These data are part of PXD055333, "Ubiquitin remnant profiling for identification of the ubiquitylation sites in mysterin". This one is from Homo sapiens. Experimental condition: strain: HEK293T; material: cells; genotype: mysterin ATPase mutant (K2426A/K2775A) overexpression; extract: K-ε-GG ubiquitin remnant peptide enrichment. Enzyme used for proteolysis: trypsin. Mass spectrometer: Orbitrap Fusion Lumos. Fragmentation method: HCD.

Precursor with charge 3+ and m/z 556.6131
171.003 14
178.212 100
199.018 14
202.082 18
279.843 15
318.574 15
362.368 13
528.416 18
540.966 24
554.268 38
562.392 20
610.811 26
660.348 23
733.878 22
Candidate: SNFVLHNK(gg)SHNEK [55%]; else SNFVLHNKSHNEK(gg) [30%]
Same sequence; the site is what is uncertain.
Source protein: Zinc finger protein 460 (ZNF460, Q14592)
Residues: 293-305
Organism: Homo sapiens
Labelled peaks for the leading candidate: b2 at 202.082 | y8++ at 554.268 | y9++ at 610.811 | y10++ at 660.348 | y11++ at 733.878